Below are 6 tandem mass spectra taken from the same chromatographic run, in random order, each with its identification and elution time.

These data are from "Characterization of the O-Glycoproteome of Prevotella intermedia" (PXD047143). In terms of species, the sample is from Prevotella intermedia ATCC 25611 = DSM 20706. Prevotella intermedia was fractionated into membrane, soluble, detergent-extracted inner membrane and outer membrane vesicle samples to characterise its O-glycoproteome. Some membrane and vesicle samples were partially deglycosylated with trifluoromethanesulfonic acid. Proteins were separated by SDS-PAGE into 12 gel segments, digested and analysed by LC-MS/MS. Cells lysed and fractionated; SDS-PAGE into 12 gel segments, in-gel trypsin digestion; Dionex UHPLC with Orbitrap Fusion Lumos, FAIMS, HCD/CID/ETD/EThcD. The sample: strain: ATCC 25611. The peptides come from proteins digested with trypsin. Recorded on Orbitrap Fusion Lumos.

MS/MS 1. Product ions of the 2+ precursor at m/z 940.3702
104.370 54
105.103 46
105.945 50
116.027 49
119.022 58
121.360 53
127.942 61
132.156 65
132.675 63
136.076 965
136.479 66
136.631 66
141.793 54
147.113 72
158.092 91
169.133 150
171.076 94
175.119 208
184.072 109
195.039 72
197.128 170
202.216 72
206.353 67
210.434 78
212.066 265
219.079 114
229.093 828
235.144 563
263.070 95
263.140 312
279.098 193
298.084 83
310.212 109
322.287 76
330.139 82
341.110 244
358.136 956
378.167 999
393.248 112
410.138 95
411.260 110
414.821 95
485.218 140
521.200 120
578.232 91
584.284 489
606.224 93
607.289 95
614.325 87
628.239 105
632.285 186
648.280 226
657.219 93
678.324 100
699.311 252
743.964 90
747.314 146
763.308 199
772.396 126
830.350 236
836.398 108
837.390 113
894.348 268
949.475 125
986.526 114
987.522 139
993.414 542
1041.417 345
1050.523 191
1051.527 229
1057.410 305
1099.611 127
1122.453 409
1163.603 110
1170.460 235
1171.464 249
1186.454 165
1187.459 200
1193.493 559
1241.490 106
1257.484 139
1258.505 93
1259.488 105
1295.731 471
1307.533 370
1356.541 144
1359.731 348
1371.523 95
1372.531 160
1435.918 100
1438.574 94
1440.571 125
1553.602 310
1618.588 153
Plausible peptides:
  VYDMNAEYMDYYM[Oxidation]R (95%)
Fragment matches: imm. Y 136.076, y1-NH3 158.092, y1 175.119, a2 235.144, b2 263.140, b3 378.167, int YDM 410.138, y3 485.218, y4-CH4SO 584.284, b5-NH3 606.224, y4 648.280, y5-CH4SO 699.311, y5 763.308, y6-CH4SO 830.350, y6 894.348, y7-CH4SO 993.414, y7 1057.410, y8-CH4SO 1122.453, y8 1186.454, y8 M+1 1187.459, y9-CH4SO 1193.493, y9 1257.484, y10-CH4SO 1307.533, y10 1371.523, y11-CH4SO 1438.574, y12-CH4SO 1553.602
Looks chimeric with: NNEYPVITISAANAQM[Oxidation]K, 2+, precursor 940.46. Ions: y1 147.113, b2 229.093, b3 358.136, b4 521.200, y5 607.289, y6 678.324, y8 836.398, y9 949.475, y10 1050.523, y11 1163.603, y13 1359.731
Eluted at 40.5 min

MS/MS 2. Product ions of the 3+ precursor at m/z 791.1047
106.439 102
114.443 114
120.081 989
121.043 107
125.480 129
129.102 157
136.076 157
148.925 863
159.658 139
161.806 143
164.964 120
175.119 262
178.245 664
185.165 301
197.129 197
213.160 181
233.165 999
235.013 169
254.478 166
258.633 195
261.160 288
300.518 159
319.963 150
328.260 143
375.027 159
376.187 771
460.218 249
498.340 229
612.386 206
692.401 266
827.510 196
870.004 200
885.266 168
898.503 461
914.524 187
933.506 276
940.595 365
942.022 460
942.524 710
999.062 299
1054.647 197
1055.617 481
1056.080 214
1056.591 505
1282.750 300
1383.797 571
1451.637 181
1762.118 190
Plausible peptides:
  FLDLSGNQLTNIDLSKNPLLR (99%)
Fragment matches: imm. F 120.081, y1 175.119, a2 233.165, b2 261.160, b3 376.187, y4 498.340, y5 612.386, y12++ 692.401, y7 827.510, y16++ 898.503, y17-NH3++ 933.506, y8 940.595, y17++ 942.022, y17++ M+1 942.524, y9 1055.617, y19++ 1056.080, y19++ M+1 1056.591, y11 1282.750, y12 1383.797
Eluted at 50.7 min

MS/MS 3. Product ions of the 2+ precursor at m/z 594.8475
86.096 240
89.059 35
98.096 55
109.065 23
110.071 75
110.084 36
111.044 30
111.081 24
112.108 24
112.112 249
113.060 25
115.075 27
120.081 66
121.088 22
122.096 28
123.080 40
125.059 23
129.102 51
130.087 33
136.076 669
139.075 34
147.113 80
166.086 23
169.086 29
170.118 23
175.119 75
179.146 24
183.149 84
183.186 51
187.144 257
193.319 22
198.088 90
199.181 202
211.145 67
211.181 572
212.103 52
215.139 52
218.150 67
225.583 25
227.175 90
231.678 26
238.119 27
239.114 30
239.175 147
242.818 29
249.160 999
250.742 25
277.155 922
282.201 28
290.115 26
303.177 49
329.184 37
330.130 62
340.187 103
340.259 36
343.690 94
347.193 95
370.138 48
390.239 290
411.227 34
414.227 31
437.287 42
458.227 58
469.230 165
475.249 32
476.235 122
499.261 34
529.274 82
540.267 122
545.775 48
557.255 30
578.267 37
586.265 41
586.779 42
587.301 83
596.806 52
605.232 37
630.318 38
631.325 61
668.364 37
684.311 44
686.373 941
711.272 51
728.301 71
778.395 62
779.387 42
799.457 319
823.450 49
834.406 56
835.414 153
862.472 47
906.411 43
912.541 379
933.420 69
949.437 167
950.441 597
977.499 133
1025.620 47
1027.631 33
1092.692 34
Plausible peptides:
  YLLLPIEEAK (99%)
Fragment matches: imm. L/I 86.096, y1-H2O 129.102, y1-NH3 130.087, imm. Y 136.076, y1 147.113, int LP-CO 183.149, int LL-CO 199.181, int LP 211.145, y2 218.150, int LL 227.175, a2 249.160, b2 277.155, y3-H2O 329.184, int EEA 330.130, int PIE 340.187, int LLL 340.259, y6++ 343.690, y3 347.193, b3 390.239, y4-H2O 458.227, int PIEE 469.230, y4 476.235, int PIEEA 540.267, y6-H2O 668.364, y6 686.373, y7 799.457, y8 912.541, y9 1025.620
Eluted at 44.2 min

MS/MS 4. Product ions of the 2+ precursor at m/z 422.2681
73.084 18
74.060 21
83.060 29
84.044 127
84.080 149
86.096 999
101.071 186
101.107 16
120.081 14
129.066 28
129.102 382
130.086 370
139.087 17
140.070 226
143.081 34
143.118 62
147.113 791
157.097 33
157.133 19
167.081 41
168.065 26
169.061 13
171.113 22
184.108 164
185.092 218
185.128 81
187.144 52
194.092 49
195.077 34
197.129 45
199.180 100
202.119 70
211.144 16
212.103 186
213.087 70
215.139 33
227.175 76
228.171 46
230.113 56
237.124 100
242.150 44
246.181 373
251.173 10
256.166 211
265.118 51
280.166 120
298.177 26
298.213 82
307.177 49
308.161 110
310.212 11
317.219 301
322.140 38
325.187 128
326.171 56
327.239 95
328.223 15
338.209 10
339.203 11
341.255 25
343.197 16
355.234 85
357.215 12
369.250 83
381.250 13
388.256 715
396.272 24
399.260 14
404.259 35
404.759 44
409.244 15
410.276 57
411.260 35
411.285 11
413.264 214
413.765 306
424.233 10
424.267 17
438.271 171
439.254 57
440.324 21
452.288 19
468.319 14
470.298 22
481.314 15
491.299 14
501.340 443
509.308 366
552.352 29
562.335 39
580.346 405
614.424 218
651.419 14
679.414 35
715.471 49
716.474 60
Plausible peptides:
  QTLLAAVK (99%)
Fragment matches: imm. T 74.060, imm. Q-NH3 84.044, imm. K-NH3 84.080, imm. L/I 86.096, a1 101.071, imm. K 101.107, y1-H2O 129.102, y1-NH3 130.086, int AA 143.081, int AV-CO 143.118, y1 147.113, int LA-CO 157.133, int AV 171.113, int LA 185.128, int TL-CO 187.144, int TL-H2O 197.129, int LL-CO 199.180, a2 202.119, b2-H2O 212.103, b2-NH3 213.087, int TL 215.139, int LL 227.175, y2-H2O 228.171, b2 230.113, int AAV 242.150, y2 246.181, y5++ 251.173, int LAA 256.166, int LLA 298.213, int TLL-H2O 310.212, y3 317.219, b3-H2O 325.187, b3-NH3 326.171, int TLL 328.223, b3 343.197, int LAAV 355.234, int LLAA 369.250, y4 388.256, int TLLA 399.260, precursor-H2O++ 413.264, b4-H2O 438.271, b4-NH3 439.254, y5 501.340, b5-H2O 509.308, b6-H2O 580.346, y6 614.424, b7-H2O 679.414, y7 715.471
Eluted at 28.5 min

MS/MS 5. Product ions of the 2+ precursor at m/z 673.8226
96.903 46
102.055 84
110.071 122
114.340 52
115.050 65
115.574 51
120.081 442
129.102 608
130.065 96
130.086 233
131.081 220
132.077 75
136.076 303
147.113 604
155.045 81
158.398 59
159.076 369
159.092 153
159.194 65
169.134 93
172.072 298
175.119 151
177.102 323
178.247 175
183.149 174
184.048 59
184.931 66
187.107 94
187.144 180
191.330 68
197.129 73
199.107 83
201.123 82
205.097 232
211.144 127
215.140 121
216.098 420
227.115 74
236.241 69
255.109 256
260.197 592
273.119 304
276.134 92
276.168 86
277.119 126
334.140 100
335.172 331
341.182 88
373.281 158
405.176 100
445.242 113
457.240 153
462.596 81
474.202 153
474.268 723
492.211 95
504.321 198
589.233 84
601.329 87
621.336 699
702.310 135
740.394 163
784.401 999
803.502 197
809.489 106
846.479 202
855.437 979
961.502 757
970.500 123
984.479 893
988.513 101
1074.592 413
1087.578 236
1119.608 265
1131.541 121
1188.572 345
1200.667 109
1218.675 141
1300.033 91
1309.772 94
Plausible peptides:
  SAGFEAYFPTTR (99%)
Fragment matches: imm. E 102.055, imm. F 120.081, a2 131.081, imm. Y 136.076, b2 159.076, y1 175.119, int GF-CO 177.102, int PT 199.107, int GF 205.097, b3 216.098, int AGF 276.134, y2 276.168, int FE 277.119, int GFE 334.140, int AGFE 405.176, y4-NH3 457.240, b5-H2O 474.202, y4 474.268, b5 492.211, y5 621.336, y6 784.401, y7 855.437, y8 984.479, y9 1131.541, y10 1188.572
Eluted at 42.1 min

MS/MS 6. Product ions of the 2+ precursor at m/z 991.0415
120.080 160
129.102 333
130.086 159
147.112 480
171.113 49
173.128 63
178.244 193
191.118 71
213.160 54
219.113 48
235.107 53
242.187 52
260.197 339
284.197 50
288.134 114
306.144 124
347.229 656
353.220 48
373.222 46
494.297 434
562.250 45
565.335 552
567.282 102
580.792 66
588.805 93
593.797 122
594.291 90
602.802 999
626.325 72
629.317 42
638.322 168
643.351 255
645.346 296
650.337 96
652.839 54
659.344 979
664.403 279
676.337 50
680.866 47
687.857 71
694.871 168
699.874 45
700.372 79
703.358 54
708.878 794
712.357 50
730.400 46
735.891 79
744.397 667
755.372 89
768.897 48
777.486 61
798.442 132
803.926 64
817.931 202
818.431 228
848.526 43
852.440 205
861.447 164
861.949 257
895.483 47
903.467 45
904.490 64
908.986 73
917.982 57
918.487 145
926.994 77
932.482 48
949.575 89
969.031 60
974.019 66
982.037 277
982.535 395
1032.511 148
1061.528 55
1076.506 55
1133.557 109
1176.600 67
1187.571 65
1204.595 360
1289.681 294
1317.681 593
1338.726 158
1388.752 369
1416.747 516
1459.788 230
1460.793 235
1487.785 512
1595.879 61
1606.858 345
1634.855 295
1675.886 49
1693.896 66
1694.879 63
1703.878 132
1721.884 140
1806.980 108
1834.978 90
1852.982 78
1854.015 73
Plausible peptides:
  KQETRPYETAIVAFSLK (99%)
Fragment matches: imm. F 120.080, y1-H2O 129.102, y1-NH3 130.086, y1 147.112, int VA 171.113, int AF-CO 191.118, int IV 213.160, int AF 219.113, int FS 235.107, y2-H2O 242.187, y2 260.197, int AIV 284.197, int AFS-H2O 288.134, int AFS 306.144, y3 347.229, y4 494.297, int PYETA 562.250, y5 565.335, b9++ 567.282, b10-H2O++ 593.797, b10-NH3++ 594.291, b10++ 602.802, b5-NH3 626.325, b5 643.351, b11-H2O++ 650.337, b11++ 659.344, y6 664.403, b12-H2O++ 699.874, b12++ 708.878, b13++ 744.397, y7 777.486, y14++ 798.442, b14++ 817.931, b14++ M+1 818.431, y8 848.526, b15-H2O++ 852.440, b15++ 861.447, b15++ M+1 861.949, b7 903.467, b16-H2O++ 908.986, b16++ 917.982, y16-NH3++ 918.487, y16++ 926.994, y9 949.575, precursor-H2O++ 982.037, precursor-NH3++ 982.535, b8 1032.511, b9 1133.557, a10 1176.600, b10-NH3 1187.571, b10 1204.595, a11 1289.681, b11 1317.681, y12 1338.726, a12 1388.752, b12 1416.747, a13 1459.788, a13 M+1 1460.793, b13 1487.785, y14 1595.879, a14 1606.858, b14 1634.855, a15 1693.896, b15-H2O 1703.878, b15 1721.884, a16 1806.980, b16 1834.978, y16 1852.982
Eluted at 35.8 min